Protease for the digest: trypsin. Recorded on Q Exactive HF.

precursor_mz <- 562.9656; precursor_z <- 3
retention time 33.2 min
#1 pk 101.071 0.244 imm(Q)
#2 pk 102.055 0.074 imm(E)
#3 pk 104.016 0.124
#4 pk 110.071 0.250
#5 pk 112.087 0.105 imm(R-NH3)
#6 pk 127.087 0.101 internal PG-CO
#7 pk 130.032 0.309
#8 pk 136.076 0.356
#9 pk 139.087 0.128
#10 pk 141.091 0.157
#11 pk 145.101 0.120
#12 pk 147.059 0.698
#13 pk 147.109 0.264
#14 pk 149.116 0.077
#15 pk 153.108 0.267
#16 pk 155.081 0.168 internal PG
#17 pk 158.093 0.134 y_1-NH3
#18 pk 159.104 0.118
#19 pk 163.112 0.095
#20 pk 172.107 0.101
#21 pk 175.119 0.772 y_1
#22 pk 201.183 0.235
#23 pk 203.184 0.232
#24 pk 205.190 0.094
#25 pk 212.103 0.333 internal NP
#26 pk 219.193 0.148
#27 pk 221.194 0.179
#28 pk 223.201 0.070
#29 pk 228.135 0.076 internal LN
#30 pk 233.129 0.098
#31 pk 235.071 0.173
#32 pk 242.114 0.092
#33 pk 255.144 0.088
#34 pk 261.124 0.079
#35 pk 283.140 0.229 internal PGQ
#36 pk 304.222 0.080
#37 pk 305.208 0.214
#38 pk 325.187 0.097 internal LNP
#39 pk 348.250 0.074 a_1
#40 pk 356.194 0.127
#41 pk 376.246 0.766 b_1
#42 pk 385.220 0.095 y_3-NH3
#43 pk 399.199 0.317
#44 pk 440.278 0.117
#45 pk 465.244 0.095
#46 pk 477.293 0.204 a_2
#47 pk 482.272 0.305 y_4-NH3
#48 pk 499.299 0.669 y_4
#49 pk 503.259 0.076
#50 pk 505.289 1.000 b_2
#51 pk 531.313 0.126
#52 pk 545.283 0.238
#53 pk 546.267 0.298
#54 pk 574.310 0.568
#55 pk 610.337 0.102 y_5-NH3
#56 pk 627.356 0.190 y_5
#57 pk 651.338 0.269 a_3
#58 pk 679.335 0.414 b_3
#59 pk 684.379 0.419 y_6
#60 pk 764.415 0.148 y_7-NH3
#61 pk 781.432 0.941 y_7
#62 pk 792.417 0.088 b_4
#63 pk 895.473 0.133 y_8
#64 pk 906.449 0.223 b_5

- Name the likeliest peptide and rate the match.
  (+304.21)-AEC(+71.04)LNPGQPNIR (strong, 90%)

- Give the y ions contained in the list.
  y1, y4, y5, y6, y7 and y8.